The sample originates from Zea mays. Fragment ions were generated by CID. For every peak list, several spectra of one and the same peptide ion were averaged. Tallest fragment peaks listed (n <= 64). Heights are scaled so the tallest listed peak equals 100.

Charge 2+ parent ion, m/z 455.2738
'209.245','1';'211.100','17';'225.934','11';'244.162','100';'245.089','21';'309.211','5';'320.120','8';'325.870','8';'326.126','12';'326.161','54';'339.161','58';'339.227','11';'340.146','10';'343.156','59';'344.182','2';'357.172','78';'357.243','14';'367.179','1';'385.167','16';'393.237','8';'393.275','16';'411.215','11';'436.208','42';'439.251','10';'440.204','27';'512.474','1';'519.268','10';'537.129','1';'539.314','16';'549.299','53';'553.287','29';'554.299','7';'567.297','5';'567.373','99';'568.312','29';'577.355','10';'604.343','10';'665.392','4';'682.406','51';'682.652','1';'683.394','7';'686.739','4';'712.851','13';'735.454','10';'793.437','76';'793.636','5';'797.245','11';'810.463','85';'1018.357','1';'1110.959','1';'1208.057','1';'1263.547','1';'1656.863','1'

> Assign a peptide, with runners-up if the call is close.
VQDLPIPK, probability 98%

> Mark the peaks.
[(211.100, "b2-NH3"), (244.162, "y2"), (326.126, "b3-NH3"), (326.161, "internal DLP"), (343.156, "b3"), (357.172, "internal QDL"), (357.243, "y3"), (439.251, "internal DLPI"), (553.287, "b5"), (554.299, "b5 13C"), (567.373, "y5"), (665.392, "y6-NH3"), (682.406, "y6"), (793.437, "y7-NH3"), (810.463, "y7")]

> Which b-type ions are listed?
b3 and b5.